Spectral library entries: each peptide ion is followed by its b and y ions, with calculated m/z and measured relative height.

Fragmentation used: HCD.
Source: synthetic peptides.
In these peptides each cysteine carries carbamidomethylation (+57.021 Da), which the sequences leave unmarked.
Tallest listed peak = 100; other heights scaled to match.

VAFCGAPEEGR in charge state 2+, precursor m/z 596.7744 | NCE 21
171.113 <12> b2
175.119 <1> y1
232.140 <4> y2
294.143 <1> y5²⁺
318.181 <12> b3
361.183 <2> y3
438.187 <12> y8²⁺
478.212 <11> b4
490.226 <2> y4
511.722 <100> y9²⁺
535.233 <4> b5
547.240 <11> y10²⁺
587.278 <62> y5
606.270 <22> b6
658.315 <9> y6
703.323 <1> b7
715.337 <45> y7
832.366 <1> b8
875.368 <28> y8
961.408 <2> b9
1022.436 <12> y9
1093.473 <3> y10

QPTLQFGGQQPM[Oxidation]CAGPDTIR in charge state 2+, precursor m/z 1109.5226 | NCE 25
175.119 <6> y1
389.251 <7> y3
440.250 <7> b4
601.330 <7> y5
658.352 <29> y6
889.901 <20> y16²⁺
1045.493 <12> y19²⁺
1085.537 <10> b10
1133.508 <100> y10
1261.566 <29> y11
1446.646 <8> y13
1503.668 <35> y14
1650.736 <37> y15
1778.795 <11> y16

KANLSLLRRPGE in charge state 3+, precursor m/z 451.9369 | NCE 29
148.060 <1> y1
200.139 <1> b2
205.082 <1> y2
302.135 <1> y3
364.214 <1> y6²⁺
420.756 <1> y7²⁺
427.266 <1> b4
448.787 <1> b8²⁺
458.236 <1> y4
464.272 <3> y8²⁺
514.298 <1> b5
520.814 <4> y9²⁺
526.838 <1> b9²⁺
577.836 <33> y10²⁺
613.354 <100> y11²⁺

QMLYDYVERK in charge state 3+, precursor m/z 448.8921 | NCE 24
147.113 <7> y1
152.111 <6> y2²⁺
266.166 <9> y4²⁺
303.214 <6> y2
347.698 <32> y5²⁺
373.190 <2> b3
405.211 <31> y6²⁺
432.257 <32> y3
486.743 <100> y7²⁺
531.325 <30> y4
543.285 <92> y8²⁺
608.805 <12> y9²⁺
651.281 <2> b5
694.388 <19> y5
809.415 <20> y6
972.479 <5> y7

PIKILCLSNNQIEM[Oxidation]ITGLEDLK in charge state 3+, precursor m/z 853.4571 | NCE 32
147.113 <33> y1
211.144 <32> b2
260.197 <34> y2
339.239 <30> b3
375.224 <23> y3
452.323 <31> b4
504.266 <27> y4
565.407 <26> b5
577.324 <25> b10²⁺
641.353 <36> b11²⁺
674.372 <57> y6
725.438 <26> b6
775.420 <100> y7
838.522 <33> b7
888.504 <44> y8
925.554 <13> b8
1035.539 <27> y9
1039.597 <10> b9
1153.640 <11> b10
1164.582 <57> y10
1277.666 <24> y11
1281.698 <14> b11

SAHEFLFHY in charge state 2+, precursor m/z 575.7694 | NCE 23
182.081 <81> y1
296.135 <21> b3
319.140 <36> y2
425.178 <13> b4
485.233 <51> b8²⁺
496.735 <100> y7²⁺
685.330 <12> b6
726.361 <21> y5
832.399 <20> b7
855.404 <32> y6

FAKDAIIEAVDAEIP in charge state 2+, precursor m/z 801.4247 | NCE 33
116.071 <100> y1
219.113 <4> b2
229.155 <30> y2
347.208 <3> b3
444.745 <36> b8²⁺
462.235 <10> b4
480.263 <55> b9²⁺
529.798 <22> b10²⁺
533.272 <17> b5
587.311 <61> b11²⁺
622.830 <11> b12²⁺
646.356 <50> b6
759.440 <48> b7
888.483 <38> b8
959.520 <57> b9
1058.588 <37> b10
1173.615 <24> b11
1244.652 <20> b12
1373.695 <57> b13
1486.779 <5> b14

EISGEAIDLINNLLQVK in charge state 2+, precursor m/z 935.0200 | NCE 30
147.113 <17> y1
246.181 <16> y2
487.324 <22> y4
587.267 <59> b6
714.451 <30> y6
828.494 <61> y7
941.578 <73> y8
1169.689 <100> y10
1282.773 <27> y11
1353.810 <22> y12

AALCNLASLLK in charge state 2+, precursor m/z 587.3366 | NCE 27
143.081 <24> b2
147.113 <17> y1
256.166 <24> b3
260.197 <14> y2
373.281 <5> y3
416.196 <6> b4
459.758 <27> y8²⁺
460.313 <22> y4
516.299 <92> y9²⁺
530.239 <3> b5
531.350 <36> y5
551.818 <9> y10²⁺
643.323 <6> b6
644.434 <17> y6
714.360 <2> b7
758.477 <63> y7
801.392 <2> b8
914.476 <2> b9
918.508 <100> y8
1027.560 <2> b10
1031.592 <33> y9
1102.629 <1> y10

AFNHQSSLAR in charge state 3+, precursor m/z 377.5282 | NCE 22
175.119 <4> y1
180.124 <2> y3²⁺
219.113 <12> b2
223.640 <1> y4²⁺
235.611 <1> b4²⁺
246.156 <17> y2
299.640 <2> b5²⁺
333.156 <1> b3
343.156 <2> b6²⁺
359.240 <20> y3
399.714 <22> y7²⁺
446.272 <18> y4
456.736 <100> y8²⁺
470.215 <1> b4
530.270 <59> y9²⁺
533.304 <16> y5
598.273 <2> b5
661.363 <15> y6
685.305 <2> b6
772.337 <2> b7
798.422 <2> y7

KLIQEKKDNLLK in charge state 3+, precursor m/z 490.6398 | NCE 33
147.113 <15> y1
187.144 <100> y3²⁺
242.186 <2> b2
260.197 <4> y2
355.270 <2> b3
429.774 <3> y7²⁺
549.319 <7> b9²⁺
602.351 <6> y5
605.861 <5> b10²⁺
614.867 <13> y10²⁺
662.403 <4> b11²⁺
671.409 <12> y11²⁺
730.446 <6> y6
858.541 <3> y7
987.583 <3> y8